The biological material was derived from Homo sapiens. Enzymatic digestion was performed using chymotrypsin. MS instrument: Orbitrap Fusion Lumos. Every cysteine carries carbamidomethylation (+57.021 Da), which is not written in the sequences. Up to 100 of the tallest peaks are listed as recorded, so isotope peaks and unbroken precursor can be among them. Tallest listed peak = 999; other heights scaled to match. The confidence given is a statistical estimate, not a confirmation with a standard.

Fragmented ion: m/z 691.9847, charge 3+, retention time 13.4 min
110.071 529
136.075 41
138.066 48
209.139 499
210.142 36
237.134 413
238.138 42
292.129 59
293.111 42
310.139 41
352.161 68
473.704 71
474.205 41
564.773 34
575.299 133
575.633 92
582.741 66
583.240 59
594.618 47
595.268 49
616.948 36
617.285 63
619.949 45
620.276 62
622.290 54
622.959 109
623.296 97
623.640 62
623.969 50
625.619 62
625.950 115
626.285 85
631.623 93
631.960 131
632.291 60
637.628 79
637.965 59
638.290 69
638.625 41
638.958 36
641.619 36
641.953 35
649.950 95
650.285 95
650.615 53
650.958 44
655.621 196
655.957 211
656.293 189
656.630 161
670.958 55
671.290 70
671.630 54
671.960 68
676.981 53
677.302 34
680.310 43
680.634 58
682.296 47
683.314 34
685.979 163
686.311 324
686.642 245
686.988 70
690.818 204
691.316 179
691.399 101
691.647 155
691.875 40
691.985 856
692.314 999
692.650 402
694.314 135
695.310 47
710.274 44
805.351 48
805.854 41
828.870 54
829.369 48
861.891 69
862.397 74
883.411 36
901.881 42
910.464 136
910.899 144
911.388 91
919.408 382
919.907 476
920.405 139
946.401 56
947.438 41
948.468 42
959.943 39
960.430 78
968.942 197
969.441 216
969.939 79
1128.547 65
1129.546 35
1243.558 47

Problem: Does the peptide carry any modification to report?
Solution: Yes, it bears dioxidation on W9.

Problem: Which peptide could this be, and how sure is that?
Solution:
* HVDINDHDW(diox)TRKSQQY, 90%

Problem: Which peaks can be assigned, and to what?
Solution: 310.14 = y2, 910.46 = y7, 1128.55 = y8, 564.77 = y8^2, 1243.56 = y9, 622.29 = y9^2, 805.35 = y12^2, 861.89 = y13^2, 919.41 = y14^2, 968.94 = y15^2, 237.13 = b2, 352.16 = b3, 694.31 = b6, 946.40 = b8, 473.70 = b8^2, 582.74 = b9^2, 292.13 = y2-18, 293.11 = y2-17, 682.30 = y10-17^2, 910.90 = y14-17^2, 959.94 = y15-18^2, 960.43 = y15-17^2, 209.14 = a2, 685.98 = precursor-18^3, 686.31 = precursor-17^3, 691.99 = precursor^3, 110.07 = imm. H, 136.08 = imm. Y, 210.14 = a2 M+1, 238.14 = b2 M+1, 474.21 = b8^2 M+1, 583.24 = b9^2 M+1, 686.64 = precursor-17^3 M+1, 692.31 = precursor^3 M+1, 692.65 = precursor^3 M+2, 805.85 = y12^2 M+1, 862.40 = y13^2 M+1, 919.91 = y14^2 M+1, 920.41 = y14^2 M+2, 969.44 = y15^2 M+1, 969.94 = y15^2 M+2, 1129.55 = y8 M+1